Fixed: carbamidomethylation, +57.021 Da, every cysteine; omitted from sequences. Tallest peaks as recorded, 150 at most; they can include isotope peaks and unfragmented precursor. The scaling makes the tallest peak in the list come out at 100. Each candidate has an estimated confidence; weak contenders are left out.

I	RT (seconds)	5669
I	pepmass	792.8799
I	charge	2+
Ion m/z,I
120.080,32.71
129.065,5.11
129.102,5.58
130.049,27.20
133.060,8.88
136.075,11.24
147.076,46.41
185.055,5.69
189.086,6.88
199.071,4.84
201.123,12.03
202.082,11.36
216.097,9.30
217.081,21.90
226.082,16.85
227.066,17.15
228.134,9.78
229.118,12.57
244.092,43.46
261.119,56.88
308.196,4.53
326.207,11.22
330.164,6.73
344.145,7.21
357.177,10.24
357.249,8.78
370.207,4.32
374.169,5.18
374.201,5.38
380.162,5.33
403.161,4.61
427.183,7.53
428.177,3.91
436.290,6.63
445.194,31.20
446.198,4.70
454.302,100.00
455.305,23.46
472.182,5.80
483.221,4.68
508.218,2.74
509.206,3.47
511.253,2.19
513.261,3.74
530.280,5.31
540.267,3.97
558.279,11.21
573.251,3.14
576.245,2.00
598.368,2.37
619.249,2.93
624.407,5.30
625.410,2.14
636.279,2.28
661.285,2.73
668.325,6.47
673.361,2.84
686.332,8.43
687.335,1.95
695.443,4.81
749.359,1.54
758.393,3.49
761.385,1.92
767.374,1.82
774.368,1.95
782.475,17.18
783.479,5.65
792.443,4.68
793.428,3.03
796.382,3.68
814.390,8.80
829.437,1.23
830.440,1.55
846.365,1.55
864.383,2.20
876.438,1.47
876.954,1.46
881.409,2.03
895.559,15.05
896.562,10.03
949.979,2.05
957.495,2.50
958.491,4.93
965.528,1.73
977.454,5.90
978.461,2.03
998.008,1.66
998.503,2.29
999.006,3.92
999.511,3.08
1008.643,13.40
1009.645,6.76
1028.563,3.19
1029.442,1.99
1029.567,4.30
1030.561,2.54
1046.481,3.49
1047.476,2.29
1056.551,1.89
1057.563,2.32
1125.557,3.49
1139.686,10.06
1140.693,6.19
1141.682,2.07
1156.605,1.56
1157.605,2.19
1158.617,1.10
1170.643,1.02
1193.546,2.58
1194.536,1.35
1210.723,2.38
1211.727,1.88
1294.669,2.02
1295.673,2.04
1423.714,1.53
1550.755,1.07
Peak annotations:
ion	m/z
y2	261.12
y1	147.08
y2-NH3	244.09
imm(F)	120.08
b4	445.19
y1-NH3	130.05
b2	217.08
DL internal	229.12
DL-CO internal	201.12
imm(Y)	136.08
b5	558.28
y3-NH3	357.18
IN internal	228.13
b7	814.39
b6	686.33
b4-H2O	427.18
DLD internal	344.15
a2	189.09
b3	330.16
b6-H2O	668.33
b8	977.45
y3	374.20
a5	530.28
y1-H2O	129.07
b2-H2O	199.07
b4 isotope	446.20
LQQ internal	370.21
b5-H2O	540.27
b7-H2O	796.38
b9-H2O	1046.48
b10-H2O	1193.55
b9-H2O isotope	1047.48
YSFI internal	511.25
y7-H2O	881.41
b8 isotope	978.46
b6 isotope	687.34
Putative peptide: TDLDLQQYSFINQ
Estimated probability: 99%
PTMs: none | Calculated monoisotopic mass: 1583.7468 Da | Precursor error: -0.9 ppm | Matched intensity: 48% | Bond coverage: 10 of 12 | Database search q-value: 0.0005 | Peptide ends: one end was not made by the enzyme

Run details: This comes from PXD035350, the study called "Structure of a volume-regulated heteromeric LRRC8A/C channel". The study's record names Homo sapiens and Mus musculus. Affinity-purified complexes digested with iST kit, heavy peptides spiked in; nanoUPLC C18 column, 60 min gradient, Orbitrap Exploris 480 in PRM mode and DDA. The digesting enzyme was trypsin. Run on Orbitrap Exploris 480.